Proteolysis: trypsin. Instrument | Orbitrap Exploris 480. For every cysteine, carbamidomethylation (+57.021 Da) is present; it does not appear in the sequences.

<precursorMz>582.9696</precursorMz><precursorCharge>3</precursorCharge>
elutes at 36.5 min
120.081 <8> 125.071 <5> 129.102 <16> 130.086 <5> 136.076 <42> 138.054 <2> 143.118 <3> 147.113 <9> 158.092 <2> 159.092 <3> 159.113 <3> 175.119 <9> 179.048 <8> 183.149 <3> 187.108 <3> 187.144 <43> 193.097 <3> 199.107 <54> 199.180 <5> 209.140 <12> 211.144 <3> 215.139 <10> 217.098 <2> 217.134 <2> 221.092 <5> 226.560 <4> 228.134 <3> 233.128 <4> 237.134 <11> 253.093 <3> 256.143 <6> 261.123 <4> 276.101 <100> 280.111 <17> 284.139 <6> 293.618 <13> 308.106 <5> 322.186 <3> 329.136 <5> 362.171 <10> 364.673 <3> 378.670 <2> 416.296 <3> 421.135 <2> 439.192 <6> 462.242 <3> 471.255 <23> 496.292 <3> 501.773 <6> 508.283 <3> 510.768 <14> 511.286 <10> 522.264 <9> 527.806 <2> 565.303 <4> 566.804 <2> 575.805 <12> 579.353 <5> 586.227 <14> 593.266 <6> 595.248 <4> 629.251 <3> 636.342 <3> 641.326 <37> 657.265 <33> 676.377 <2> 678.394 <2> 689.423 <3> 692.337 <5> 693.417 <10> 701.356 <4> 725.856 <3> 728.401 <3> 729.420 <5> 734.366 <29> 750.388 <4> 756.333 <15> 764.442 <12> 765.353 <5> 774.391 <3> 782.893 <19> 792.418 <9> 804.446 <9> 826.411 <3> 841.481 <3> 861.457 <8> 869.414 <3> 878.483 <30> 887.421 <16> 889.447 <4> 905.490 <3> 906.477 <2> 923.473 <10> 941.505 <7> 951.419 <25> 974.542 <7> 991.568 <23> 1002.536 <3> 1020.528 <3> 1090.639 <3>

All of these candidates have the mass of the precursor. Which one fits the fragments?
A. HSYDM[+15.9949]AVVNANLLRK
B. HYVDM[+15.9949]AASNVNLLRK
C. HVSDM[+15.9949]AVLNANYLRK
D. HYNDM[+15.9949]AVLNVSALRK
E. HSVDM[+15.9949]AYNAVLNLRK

Answer: C
Matched b and y ions stand at 2 for A, 2 for B, 16 for C, 2 for D and 8 for E.

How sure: 99%
Marked peaks: 147.113 -> y1, 416.296 -> y3, 764.442 -> y6, 878.483 -> y7, 991.568 -> y8, 496.292 -> y8 2+, 1090.639 -> y9, 237.134 -> b2, 439.192 -> b4, 586.227 -> b5, 293.618 -> b5 2+, 657.265 -> b6, 329.136 -> b6 2+, 756.333 -> b7, 378.670 -> b7 2+, 869.414 -> b8, 129.102 -> y1-H2O, 130.086 -> y1-NH3, 676.377 -> y5-NH3, 861.457 -> y7-NH3, 974.542 -> y8-NH3, 593.266 -> b6-CH4SO, 692.337 -> b7-CH4SO, 209.140 -> a2, 421.135 -> int SDM[+15.9949]A, 136.076 -> immonium Y